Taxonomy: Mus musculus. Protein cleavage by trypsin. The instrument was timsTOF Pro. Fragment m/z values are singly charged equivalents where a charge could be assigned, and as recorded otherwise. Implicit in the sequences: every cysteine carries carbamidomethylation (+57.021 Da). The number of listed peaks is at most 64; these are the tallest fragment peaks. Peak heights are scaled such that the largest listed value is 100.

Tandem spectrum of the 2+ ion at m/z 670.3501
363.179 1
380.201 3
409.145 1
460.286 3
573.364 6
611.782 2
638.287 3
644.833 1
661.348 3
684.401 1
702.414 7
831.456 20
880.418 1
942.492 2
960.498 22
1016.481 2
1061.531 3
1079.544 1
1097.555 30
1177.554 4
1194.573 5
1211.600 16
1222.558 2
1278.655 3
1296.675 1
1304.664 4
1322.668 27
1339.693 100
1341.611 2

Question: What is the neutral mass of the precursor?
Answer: 1338.686 Da, which is the difference m/z − 1.00728 multiplied by 2.

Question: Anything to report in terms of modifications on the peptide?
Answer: None.

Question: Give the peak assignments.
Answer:
ion	m/z
p	1339.693
y9	1097.555
y8	960.498
y7	831.456
y10	1211.600
y6	702.414
y10-NH3	1194.573
b3	380.201
y4	460.286
p-H2O^2	661.348
b5	638.287
y8-H2O	942.492
y9-H2O	1079.544
y6-H2O	684.401
b3-NH3	363.179
b7	880.418

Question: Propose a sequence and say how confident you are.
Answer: KNHEEEITALR
Est. probability: 99%

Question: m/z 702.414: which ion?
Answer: The peak at m/z 702.414 belongs to y6, i.e. the last 6 residues (EITALR), charge 1+.

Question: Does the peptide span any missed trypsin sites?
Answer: 1; cleavage was missed after K1.